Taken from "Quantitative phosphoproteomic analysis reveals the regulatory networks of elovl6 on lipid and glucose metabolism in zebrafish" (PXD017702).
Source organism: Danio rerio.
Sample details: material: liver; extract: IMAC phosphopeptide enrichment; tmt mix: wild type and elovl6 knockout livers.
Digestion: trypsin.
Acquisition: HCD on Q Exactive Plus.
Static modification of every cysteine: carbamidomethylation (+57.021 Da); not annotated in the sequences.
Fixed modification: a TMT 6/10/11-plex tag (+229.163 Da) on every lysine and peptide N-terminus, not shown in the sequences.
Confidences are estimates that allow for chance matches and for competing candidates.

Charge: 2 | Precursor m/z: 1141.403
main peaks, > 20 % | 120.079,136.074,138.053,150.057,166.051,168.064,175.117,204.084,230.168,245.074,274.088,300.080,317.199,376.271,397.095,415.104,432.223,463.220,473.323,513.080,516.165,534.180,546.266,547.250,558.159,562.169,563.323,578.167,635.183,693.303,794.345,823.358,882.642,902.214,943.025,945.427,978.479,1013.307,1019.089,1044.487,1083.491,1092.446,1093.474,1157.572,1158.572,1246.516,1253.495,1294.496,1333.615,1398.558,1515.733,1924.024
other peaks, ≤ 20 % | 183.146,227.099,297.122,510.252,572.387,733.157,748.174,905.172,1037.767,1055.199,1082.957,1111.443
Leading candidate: SDNM(+15.99)TTNEDGYDS(+79.97)DDFM
Conf.: 85%
Not ruled out: SDNM(+15.99)TTNEDGY(+79.97)DSDDFM (5%); SDNM(+15.99)TT(+79.97)NEDGYDSDDFM (5%)
Localization is not certain.
Mods: oxidation on M4 and phosphorylation on S13
Monoisotopic mass: 2280.7915 Da
Intensity explained: 23%
Protein: Coiled-coil domain-containing protein 25 (ccdc25, Q7T312)
Species: Danio rerio
Measured neutral mass: 2280.791 Da
Order not shown by the fragments: T6-D9, G10-D15
Fragment ions for the leading candidate: F immonium 120.079, Y immonium 136.074, y1 150.057, intact tag 230.168, y2 297.122, b1 317.199, b2 432.223, b3 546.266, b4 693.303, b5 794.345, b10-CH4SO 1246.516, b9 1253.495